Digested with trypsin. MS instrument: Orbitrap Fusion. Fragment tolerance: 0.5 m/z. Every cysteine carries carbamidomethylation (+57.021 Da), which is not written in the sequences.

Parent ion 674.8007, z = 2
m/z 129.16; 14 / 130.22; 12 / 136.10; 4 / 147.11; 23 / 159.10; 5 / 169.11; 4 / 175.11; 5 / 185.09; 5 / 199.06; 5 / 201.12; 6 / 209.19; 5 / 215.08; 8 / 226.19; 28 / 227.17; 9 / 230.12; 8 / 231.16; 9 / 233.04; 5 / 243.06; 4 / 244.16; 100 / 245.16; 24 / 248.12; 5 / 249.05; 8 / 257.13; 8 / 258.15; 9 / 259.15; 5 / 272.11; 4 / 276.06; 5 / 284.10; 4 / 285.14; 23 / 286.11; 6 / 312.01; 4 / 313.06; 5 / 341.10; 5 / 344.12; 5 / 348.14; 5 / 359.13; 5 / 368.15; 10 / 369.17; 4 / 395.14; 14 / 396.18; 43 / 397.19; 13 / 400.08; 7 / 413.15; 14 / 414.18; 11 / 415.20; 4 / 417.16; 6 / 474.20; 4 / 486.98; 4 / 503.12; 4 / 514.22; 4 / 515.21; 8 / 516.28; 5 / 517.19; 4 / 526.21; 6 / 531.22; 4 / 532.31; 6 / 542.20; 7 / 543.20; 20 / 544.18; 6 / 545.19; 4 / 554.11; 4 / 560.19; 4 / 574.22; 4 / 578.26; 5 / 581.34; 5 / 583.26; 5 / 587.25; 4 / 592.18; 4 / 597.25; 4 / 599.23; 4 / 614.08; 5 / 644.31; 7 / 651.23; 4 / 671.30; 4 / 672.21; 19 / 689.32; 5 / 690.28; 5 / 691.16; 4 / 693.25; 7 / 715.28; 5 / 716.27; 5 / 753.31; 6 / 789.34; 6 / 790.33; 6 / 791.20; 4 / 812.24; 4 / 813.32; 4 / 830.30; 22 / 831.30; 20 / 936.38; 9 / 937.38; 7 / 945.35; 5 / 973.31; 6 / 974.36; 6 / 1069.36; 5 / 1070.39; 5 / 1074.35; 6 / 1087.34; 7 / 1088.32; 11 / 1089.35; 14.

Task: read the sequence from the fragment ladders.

Precursor at m/z 674.8007 and 2+, hence neutral mass 1347.587 Da.

y series, reading in from the C-terminus, initial value water plus a proton (19.018):
y1 147.11: +128.09 = K/Q
y2 244.16: +97.05 = P
y3 359.13: +114.97 = D
y4 474.20: +115.07 = D
y6 789.34: +315.14 = a gap that may be E + W (this step gives no order)
y7 936.38: +147.04 = F
From the last y ion to the intact peptide (MH+): 412.21 = a gap of unknown composition

Beginning at a proton (1.007), read the b ions from the N-terminus:
b2 276.06: +275.05 = a gap that may be C(+57.02) + D, or F + K/Q, or K/Q + M(+15.99) (this step gives no order)
b3 413.15: +137.09 = H
b4 560.19: +147.04 = F
b5 689.32: +129.13 = E

Across the two ladders, b 689.32 to the complement of y 474.20: 186.08 = W

These steps get as far as (275.05 Da)HFEWDDP(K/Q), leaving the gaps open.

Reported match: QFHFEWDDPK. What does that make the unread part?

275.05 Da is QF, whose residues add up to 275.127.
The peptide's calculated mass is 1347.588 Da.

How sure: very high
Labelled peaks: 244.16 [y2] | 396.18 [b3-NH3] | 226.19 [y2-H2O] | 147.11 [y1] | 543.20 [b4-NH3] | 672.21 [b5-NH3] | 395.14 [b3-H2O or y6 2+] | 413.15 [b3] | 129.16 [y1-H2O] | 397.19 [b3-NH3 13C] | 1088.32 [b8-NH3] | 258.15 [b2-H2O] | 936.38 [y7] | 1087.34 [b8-H2O] | 937.38 [y7 13C] | 542.20 [b4-H2O] | 544.18 [b4-NH3 13C] | 789.34 [y6] | 532.31 [a4] | 973.31 [b7-NH3] | 159.10 [imm W] | 689.32 [b5] | 248.12 [a2] | 276.06 [b2] | 359.13 [y3] | 671.30 [b5-H2O] | 474.20 [y4] | 560.19 [b4]